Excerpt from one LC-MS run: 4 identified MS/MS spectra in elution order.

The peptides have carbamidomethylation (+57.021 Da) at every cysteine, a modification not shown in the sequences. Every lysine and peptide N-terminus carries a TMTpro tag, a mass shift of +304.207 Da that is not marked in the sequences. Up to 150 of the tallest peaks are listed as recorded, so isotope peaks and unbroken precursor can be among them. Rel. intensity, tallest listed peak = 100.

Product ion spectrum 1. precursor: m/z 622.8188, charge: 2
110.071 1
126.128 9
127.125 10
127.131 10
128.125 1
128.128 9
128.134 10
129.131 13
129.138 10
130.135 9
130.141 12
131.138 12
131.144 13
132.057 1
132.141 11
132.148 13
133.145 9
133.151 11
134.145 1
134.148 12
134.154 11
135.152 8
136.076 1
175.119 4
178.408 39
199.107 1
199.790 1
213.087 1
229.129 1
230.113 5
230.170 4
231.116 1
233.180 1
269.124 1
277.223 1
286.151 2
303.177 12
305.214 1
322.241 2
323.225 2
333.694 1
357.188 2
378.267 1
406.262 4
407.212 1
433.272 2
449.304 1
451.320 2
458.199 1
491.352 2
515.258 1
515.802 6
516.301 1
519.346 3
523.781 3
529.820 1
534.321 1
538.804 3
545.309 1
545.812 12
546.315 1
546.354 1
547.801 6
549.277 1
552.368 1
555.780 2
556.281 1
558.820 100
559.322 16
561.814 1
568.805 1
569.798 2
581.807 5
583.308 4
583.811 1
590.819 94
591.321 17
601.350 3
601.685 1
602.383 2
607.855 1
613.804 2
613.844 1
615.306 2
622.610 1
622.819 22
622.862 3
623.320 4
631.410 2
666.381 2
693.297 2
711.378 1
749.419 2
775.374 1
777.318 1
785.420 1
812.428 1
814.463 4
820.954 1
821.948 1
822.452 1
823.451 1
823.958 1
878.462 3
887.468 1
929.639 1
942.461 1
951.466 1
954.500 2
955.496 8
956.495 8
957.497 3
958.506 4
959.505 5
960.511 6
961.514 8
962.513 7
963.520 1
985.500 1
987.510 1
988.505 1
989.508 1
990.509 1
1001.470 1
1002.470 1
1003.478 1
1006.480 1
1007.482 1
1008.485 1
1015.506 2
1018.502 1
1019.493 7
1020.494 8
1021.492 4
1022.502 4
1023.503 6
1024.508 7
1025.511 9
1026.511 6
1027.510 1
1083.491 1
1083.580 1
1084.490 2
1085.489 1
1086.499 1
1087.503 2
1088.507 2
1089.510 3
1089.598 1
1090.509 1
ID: TLM[+15.9949]M[+15.9949]EQR [90%]
Modifications: oxidation on M3 and oxidation on M4 | Formula: C44[13C]7H90N12[15N]2O17S2 | Precursor error: +0.4 ppm | Bonds covered: 5 of 6
What each peak is: 590.819 -> precursor-CH4SO^2, 622.819 -> precursor^2, 591.321 -> precursor-CH4SO^2 M+1, 129.131 -> reporter ion, 132.148 -> reporter ion, 131.144 -> reporter ion, 130.141 -> reporter ion, 131.138 -> reporter ion, 134.148 -> reporter ion, 303.177 -> y2, 132.141 -> reporter ion, 133.151 -> reporter ion, 134.154 -> reporter ion, 127.131 -> reporter ion, 129.138 -> reporter ion, 128.134 -> reporter ion, 127.125 -> reporter ion, 128.128 -> reporter ion, 126.128 -> reporter ion, 130.135 -> reporter ion, 133.145 -> reporter ion, 135.152 -> reporter ion, 175.119 -> y1, 623.320 -> precursor^2 M+1, 406.262 -> b1, 878.462 -> b5-CH4SO, 519.346 -> b2, 666.381 -> b3, 749.419 -> b4-CH4SO, 286.151 -> y2-NH3, 491.352 -> a2, 602.383 -> b3-CH4SO, 305.214 -> whole tag, 942.461 -> b5, 515.258 -> y4-CH4SO, 775.374 -> y6-CH4SO, 128.125 -> reporter ion, 378.267 -> a1, 134.145 -> reporter ion

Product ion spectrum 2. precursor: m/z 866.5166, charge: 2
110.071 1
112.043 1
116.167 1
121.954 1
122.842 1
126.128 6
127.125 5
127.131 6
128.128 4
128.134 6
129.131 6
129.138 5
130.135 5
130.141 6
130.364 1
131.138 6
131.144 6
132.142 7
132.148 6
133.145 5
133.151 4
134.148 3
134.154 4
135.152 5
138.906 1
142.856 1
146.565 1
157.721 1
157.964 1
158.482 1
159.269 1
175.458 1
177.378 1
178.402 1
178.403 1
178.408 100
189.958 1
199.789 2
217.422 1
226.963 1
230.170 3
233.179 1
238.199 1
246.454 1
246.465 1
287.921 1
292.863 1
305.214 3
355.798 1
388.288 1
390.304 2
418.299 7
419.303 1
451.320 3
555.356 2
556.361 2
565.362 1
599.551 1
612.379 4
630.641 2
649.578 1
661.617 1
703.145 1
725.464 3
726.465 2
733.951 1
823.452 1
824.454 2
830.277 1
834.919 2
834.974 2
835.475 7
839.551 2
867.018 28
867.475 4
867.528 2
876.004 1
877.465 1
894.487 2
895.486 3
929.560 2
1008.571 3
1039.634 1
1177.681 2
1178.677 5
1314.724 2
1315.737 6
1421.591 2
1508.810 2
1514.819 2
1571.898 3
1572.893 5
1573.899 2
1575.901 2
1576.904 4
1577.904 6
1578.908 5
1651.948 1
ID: IHGIIAEENK [90%]
Modifications: only the fixed ones | Formula: C65[13C]14H132N16[15N]4O22 | Precursor error: +0.6 ppm | Bonds covered: 8 of 9
What each peak is: 132.142 -> reporter ion, 418.299 -> b1, 131.144 -> reporter ion, 129.131 -> reporter ion, 132.148 -> reporter ion, 127.131 -> reporter ion, 126.128 -> reporter ion, 128.134 -> reporter ion, 131.138 -> reporter ion, 130.141 -> reporter ion, 133.145 -> reporter ion, 130.135 -> reporter ion, 127.125 -> reporter ion, 129.138 -> reporter ion, 135.152 -> reporter ion, 128.128 -> reporter ion, 133.151 -> reporter ion, 134.154 -> reporter ion, 612.379 -> b3, 134.148 -> reporter ion, 305.214 -> whole tag, 725.464 -> b4, 451.320 -> y1, 390.304 -> a1, 894.487 -> y5, 1314.724 -> y9, 726.465 -> b4 M+1, 1177.681 -> y8, 555.356 -> b2, 823.452 -> y4, 419.303 -> b1 M+1, 565.362 -> y2, 877.465 -> y5-NH3, 110.071 -> immonium H

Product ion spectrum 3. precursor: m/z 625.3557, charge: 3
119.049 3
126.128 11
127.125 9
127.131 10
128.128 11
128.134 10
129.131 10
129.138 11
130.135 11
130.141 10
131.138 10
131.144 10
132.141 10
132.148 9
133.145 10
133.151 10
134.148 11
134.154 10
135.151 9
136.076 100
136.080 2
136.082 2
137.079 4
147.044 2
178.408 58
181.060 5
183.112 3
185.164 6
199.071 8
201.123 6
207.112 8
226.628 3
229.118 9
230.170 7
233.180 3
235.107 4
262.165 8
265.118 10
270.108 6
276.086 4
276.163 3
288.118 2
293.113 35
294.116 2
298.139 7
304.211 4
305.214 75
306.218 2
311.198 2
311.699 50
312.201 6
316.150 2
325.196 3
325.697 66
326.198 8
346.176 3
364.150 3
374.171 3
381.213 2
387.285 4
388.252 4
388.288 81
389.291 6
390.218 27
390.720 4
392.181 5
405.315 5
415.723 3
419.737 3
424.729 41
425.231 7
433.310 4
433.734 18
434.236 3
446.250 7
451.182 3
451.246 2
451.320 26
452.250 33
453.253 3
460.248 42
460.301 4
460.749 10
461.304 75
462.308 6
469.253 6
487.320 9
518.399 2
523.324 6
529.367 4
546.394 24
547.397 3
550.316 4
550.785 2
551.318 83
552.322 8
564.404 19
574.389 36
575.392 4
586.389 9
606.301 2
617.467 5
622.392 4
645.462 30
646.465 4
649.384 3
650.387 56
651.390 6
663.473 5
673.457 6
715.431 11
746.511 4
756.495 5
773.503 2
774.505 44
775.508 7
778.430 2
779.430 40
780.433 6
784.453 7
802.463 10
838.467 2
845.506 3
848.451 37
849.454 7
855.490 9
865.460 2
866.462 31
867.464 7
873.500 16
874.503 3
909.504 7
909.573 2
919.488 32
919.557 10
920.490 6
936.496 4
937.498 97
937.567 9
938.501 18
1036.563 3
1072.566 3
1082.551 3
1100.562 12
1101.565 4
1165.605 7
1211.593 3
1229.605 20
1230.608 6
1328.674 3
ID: TFPEGTLGQTSK [90%]
Modifications: only the fixed ones | Formula: C71[13C]14H138N16[15N]4O26 | Precursor error: +0.6 ppm | Bonds covered: 4 of 11
What each peak is: 937.498 -> b6, 305.214 -> whole tag, 650.387 -> b3, 779.430 -> b4, 919.488 -> b6-H2O, 451.320 -> y1, 938.501 -> b6 M+1, 134.148 -> reporter ion, 130.135 -> reporter ion, 126.128 -> reporter ion, 129.138 -> reporter ion, 128.128 -> reporter ion, 129.131 -> reporter ion, 132.141 -> reporter ion, 133.145 -> reporter ion, 131.144 -> reporter ion, 131.138 -> reporter ion, 134.154 -> reporter ion, 133.151 -> reporter ion, 128.134 -> reporter ion, 127.131 -> reporter ion, 130.141 -> reporter ion, 919.557 -> y6-H2O, 132.148 -> reporter ion, 135.151 -> reporter ion, 937.567 -> y6, 127.125 -> reporter ion, 909.504 -> a6, 651.390 -> b3 M+1, 780.433 -> b4 M+1, 920.490 -> b6-H2O M+1, 433.310 -> y1-H2O, 622.392 -> a3, 306.218 -> whole tag M+1, 311.198 -> y3-H2O^2

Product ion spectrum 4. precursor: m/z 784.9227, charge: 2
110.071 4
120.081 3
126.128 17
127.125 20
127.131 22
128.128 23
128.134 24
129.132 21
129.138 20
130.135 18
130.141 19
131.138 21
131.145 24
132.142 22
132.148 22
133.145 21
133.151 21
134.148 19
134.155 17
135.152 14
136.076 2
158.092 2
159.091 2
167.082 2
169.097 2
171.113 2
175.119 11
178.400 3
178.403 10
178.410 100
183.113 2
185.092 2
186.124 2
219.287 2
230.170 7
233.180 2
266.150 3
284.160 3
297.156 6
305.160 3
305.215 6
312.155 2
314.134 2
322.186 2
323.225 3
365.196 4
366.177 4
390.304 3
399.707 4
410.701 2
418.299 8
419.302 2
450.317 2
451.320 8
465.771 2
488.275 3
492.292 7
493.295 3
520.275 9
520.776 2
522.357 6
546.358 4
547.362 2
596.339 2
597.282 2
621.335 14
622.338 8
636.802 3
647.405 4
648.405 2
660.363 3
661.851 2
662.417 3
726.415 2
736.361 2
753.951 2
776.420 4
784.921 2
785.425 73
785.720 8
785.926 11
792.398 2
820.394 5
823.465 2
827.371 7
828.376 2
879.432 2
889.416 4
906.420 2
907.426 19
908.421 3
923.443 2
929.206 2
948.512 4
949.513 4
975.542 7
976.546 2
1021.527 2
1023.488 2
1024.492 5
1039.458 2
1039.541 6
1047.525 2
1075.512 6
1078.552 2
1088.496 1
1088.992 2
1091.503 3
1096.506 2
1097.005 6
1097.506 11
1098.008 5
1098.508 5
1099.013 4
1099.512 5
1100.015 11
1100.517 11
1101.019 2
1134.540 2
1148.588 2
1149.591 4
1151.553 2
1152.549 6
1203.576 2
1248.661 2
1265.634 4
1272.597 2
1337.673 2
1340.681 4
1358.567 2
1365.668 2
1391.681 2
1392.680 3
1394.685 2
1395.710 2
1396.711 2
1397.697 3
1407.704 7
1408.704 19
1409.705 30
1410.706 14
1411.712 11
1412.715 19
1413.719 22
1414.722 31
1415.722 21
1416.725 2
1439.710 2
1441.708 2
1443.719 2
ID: LQTWDEAVFR [90%]
Modifications: only the fixed ones | Formula: C66[13C]7H110N16[15N]2O20 | Precursor error: -0.7 ppm | Bonds covered: 9 of 9
What each peak is: 131.145 -> reporter ion, 128.134 -> reporter ion, 128.128 -> reporter ion, 127.131 -> reporter ion, 132.142 -> reporter ion, 132.148 -> reporter ion, 129.132 -> reporter ion, 133.145 -> reporter ion, 131.138 -> reporter ion, 133.151 -> reporter ion, 129.138 -> reporter ion, 127.125 -> reporter ion, 130.141 -> reporter ion, 134.148 -> reporter ion, 130.135 -> reporter ion, 134.155 -> reporter ion, 126.128 -> reporter ion, 135.152 -> reporter ion, 621.335 -> y5, 175.119 -> y1, 418.299 -> b1, 622.338 -> y5 M+1, 492.292 -> y4, 305.215 -> whole tag, 948.512 -> b5, 647.405 -> b3, 949.513 -> b5 M+1, 546.358 -> b2, 305.160 -> y2-NH3, 390.304 -> a1, 493.295 -> y4 M+1, 120.081 -> immonium F, 1023.488 -> y8, 648.405 -> b3 M+1, 1148.588 -> b7, 322.186 -> y2, 158.092 -> y1-NH3, 784.921 -> precursor^2, 736.361 -> y6, 547.362 -> b2 M+1, 159.091 -> immonium W, 419.302 -> b1 M+1, 1151.553 -> y9

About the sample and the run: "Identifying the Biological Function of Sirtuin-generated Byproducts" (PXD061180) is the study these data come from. Derived from Homo sapiens. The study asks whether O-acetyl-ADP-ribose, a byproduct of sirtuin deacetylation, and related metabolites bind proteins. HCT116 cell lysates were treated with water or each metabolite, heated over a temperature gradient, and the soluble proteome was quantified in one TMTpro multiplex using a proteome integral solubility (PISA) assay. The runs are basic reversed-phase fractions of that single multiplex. Sample details: strain: HCT116; material: cell lysate; extract: soluble fraction after 48-58 °C heat gradient; multiplexed treatments: water control, O-acetyl-ADP-ribose, ADP-ribose, nicotinamide, NAD, AMP (1 mM each). The peptides come from proteins digested with trypsin. Run on Orbitrap Fusion Lumos, fragmented with HCD.